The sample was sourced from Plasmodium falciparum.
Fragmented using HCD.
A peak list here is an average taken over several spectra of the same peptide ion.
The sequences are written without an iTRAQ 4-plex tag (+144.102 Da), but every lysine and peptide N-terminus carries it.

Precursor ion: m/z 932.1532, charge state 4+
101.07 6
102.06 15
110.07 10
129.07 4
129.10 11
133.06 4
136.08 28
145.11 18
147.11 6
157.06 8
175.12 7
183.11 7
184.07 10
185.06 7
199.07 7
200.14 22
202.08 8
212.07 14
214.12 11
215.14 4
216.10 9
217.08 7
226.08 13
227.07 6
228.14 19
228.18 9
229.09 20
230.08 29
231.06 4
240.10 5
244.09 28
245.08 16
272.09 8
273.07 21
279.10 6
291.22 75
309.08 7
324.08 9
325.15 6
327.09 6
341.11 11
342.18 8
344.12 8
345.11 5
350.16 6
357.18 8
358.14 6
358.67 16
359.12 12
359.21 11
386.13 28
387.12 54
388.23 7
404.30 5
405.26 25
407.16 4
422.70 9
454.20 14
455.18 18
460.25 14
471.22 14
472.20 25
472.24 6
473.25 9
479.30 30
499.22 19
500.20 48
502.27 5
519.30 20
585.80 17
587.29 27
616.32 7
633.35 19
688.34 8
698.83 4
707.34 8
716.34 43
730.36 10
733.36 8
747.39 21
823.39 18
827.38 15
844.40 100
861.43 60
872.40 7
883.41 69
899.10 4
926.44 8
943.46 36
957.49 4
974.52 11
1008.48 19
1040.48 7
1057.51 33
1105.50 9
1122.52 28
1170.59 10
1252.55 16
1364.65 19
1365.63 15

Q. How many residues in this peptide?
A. Residues: 29.

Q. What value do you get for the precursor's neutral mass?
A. The value is 3724.584 Da, the product of (m/z − 1.00728) and 4.

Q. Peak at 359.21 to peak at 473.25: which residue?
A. Measured gap 114.04 versus residue mass 114.04: a match to asparagine (N).

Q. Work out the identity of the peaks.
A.
m/z 101.07: imm(Q)
m/z 102.06: imm(E)
m/z 136.08: imm(Y)
m/z 145.11: cleaved tag
m/z 291.22: y(1)
m/z 341.11: internal DEN-H2O
m/z 342.18: internal QVN
m/z 344.12: internal DNN
m/z 345.11: internal NDD
m/z 357.18: internal EQV
m/z 358.14: internal NNE
m/z 359.12: internal DEN
m/z 359.21: b(2)
m/z 388.23: y(2)-NH3
m/z 405.26: y(2)
m/z 407.16: internal NEY
m/z 471.22: internal NEQV
m/z 473.25: b(3)
m/z 502.27: y(3)-NH3
m/z 519.30: y(3)
m/z 587.29: b(4)
m/z 616.32: y(4)-NH3
m/z 633.35: y(4)
m/z 688.34: a(5)
m/z 716.34: b(5)
m/z 730.36: y(5)-NH3
m/z 747.39: y(5)
m/z 844.40: b(6)
m/z 861.43: y(6)
m/z 926.44: b(7)-NH3
m/z 943.46: b(7)
m/z 957.49: y(7)-NH3
m/z 974.52: y(7)
m/z 1040.48: b(8)-NH3
m/z 1057.51: b(8)
m/z 1170.59: b(9)

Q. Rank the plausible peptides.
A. VDNNEQVNINEYDEDENDDDNNINNNNNK (near certain)

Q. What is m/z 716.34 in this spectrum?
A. That's b(5) at m/z 716.34, in other words the first 5 residues (VDNNE), charge 1+.

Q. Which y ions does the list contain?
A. y1, y2, y3, y4, y5, y6 and y7.

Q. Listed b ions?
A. b2, b3, b4, b5, b6, b7, b8 and b9.